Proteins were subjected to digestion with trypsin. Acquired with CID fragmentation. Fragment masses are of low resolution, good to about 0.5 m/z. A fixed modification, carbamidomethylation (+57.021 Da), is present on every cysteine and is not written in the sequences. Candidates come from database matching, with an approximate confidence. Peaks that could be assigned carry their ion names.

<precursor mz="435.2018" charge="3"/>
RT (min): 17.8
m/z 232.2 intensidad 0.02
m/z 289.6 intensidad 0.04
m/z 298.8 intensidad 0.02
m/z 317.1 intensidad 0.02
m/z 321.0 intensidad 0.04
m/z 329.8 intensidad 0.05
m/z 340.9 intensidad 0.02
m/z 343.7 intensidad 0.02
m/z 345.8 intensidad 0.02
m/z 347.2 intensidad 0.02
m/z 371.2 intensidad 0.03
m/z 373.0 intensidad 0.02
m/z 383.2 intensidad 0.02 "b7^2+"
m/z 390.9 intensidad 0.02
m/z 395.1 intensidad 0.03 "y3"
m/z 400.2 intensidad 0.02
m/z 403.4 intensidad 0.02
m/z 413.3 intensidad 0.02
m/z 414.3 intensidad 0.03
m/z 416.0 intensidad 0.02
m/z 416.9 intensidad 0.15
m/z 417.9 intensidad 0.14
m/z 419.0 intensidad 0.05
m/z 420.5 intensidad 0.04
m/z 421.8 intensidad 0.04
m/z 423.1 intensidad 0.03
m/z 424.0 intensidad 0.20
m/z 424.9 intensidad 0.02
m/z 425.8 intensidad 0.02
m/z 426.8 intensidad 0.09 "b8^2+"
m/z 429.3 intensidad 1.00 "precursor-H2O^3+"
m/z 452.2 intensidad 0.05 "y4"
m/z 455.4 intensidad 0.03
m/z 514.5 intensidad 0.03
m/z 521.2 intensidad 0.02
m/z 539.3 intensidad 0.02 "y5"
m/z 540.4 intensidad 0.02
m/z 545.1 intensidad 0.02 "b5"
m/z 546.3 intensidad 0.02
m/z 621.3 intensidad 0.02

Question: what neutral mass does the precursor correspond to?
1302.584 Da. Working: subtract the proton mass 1.00728 from the m/z, then multiply by 3.

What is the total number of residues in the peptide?
Peptide length = 12 residues.

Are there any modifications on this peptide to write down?
None to report.

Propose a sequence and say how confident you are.
KAESEYGSGYGR (near certain)

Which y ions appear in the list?
y3, y4 and y5.